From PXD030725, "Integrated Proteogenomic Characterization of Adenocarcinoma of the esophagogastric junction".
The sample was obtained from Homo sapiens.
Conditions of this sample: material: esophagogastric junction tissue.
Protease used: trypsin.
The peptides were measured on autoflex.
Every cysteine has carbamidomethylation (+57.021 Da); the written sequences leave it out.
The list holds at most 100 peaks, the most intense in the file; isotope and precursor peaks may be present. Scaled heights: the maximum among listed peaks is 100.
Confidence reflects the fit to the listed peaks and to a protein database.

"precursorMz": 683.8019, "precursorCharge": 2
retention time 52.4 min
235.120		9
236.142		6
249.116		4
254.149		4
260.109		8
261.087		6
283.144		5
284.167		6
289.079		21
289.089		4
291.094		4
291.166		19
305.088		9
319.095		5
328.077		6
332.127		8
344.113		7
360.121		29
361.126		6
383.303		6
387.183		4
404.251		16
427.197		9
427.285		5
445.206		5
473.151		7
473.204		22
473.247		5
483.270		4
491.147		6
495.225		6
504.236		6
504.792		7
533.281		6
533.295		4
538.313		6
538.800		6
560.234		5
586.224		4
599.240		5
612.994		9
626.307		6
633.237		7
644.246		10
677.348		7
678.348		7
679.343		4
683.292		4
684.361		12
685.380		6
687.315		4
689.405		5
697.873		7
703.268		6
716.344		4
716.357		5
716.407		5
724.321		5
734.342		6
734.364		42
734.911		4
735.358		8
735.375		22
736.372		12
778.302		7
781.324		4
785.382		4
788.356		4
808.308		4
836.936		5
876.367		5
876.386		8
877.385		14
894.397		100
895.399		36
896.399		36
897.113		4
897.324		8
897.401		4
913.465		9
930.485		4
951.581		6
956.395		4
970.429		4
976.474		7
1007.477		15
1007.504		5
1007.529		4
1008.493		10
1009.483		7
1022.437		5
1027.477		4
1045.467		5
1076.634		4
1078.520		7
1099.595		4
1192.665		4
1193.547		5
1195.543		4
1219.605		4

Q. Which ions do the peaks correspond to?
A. [(291.166, "y3"), (404.251, "y4"), (533.295, "y5"), (677.348, "y7"), (734.364, "y8"), (894.397, "y9"), (1007.477, "y10"), (504.236, "y10^2"), (1078.520, "y11"), (1193.547, "y12"), (289.089, "b2"), (360.121, "b3"), (473.204, "b4"), (633.237, "b5"), (716.357, "y8-H2O"), (876.386, "y9-H2O"), (877.385, "y9-NH3"), (261.087, "a2"), (332.127, "a3"), (361.126, "b3 iso1"), (895.399, "y9 iso1"), (896.399, "y9 iso2"), (897.401, "y9 iso3")]

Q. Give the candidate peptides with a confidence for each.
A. [Acetyl]-MDALCGSGELGSK
Probability correct: 99%
Lower-ranked matches: none

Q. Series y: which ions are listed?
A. y3, y4, y5, y7, y8, y9, y10, y11 and y12.

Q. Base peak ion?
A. The annotation at m/z 894.397 is y9, which stands for the last 9 residues (CGSGELGSK), charge 1+.

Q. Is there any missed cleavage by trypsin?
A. No.

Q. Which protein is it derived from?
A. ATP-binding cassette sub-family C member 3 (ABCC3, O15438), residues 1 to 13.